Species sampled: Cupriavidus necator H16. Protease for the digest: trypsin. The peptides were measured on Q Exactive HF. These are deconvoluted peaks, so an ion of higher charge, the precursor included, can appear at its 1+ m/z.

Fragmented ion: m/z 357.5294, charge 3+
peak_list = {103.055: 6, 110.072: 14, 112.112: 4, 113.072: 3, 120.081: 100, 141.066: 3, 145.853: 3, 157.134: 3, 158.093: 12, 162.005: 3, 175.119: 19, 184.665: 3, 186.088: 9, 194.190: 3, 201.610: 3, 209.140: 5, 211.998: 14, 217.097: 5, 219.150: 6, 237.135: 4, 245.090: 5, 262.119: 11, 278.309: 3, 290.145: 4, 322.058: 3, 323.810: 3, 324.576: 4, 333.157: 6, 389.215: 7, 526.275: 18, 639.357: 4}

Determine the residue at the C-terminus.
R, arginine.

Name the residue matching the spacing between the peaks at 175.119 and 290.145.
They sit 115.026 apart, and that matches aspartate (D) (residue mass 115.027).

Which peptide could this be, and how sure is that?
VFNAIHVDR - 99%

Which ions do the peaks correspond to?
110.072 = H immonium; 120.081 = F immonium; 158.093 = y1-NH3; 175.119 = y1; 186.088 = internal-NA; 209.140 = internal-HV-CO; 219.150 = a2; 237.135 = internal-HV; 262.119 = internal-FN; 290.145 = y2; 333.157 = internal-FNA; 389.215 = y3; 526.275 = y4; 639.357 = y5

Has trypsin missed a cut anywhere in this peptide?
None were missed.

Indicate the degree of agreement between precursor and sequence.
Since the calculated m/z is 357.5296, the error works out to -0.5 ppm.

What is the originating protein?
Thiol:disulfide interchange protein (H16_A0161, Q0KFA8), residues 114 to 122.

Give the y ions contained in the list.
y1, y2, y3, y4 and y5.